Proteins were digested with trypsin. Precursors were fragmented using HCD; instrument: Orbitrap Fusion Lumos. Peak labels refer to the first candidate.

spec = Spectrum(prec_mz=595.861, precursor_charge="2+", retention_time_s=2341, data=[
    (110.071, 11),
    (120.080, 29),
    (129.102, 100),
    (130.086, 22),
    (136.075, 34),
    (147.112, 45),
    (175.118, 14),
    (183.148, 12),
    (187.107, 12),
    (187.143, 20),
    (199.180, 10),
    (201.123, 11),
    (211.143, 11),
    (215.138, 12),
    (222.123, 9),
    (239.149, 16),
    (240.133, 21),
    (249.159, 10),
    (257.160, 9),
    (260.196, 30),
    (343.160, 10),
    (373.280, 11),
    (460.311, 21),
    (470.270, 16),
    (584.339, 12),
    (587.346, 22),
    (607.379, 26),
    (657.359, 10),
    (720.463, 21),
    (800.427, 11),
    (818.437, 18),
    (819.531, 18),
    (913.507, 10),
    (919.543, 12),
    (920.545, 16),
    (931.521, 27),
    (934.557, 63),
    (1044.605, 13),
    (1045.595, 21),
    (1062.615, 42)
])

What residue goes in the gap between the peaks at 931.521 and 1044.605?
A residue mass of 113.084, that of leucine or isoleucine (L/I), matches the observed gap of 113.084.

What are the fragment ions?
147.112 y1 +K | 260.196 y2 +L | 373.280 y3 +L | 460.311 y4 +S | 607.379 y5 +F | 720.463 y6 +I | 819.531 y7 +V | 934.557 y8 +D | 1062.615 y9 +Q | 257.160 b2 +KQ | 584.339 b5 +DVI | 818.437 b7 +FS | 931.521 b8 +L | 1044.605 b9 +L | 129.102 y1-H2O | 130.086 y1-NH3 | 1045.595 y9-NH3 | 239.149 b2-H2O | 240.133 b2-NH3 | 800.427 b7-H2O | 913.507 b8-H2O | 587.346 precursor-NH3++ | 201.123 SL internal | 343.160 QDV internal | 120.080 Imm-F

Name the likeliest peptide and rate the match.
  KQDVIFSLLK | 99%

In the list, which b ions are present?
b2, b5, b7, b8 and b9.

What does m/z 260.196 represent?
The peak at m/z 260.196 belongs to y2, i.e. the last 2 residues (LK), charge 1+.

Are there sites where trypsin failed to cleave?
n = 1; after K1.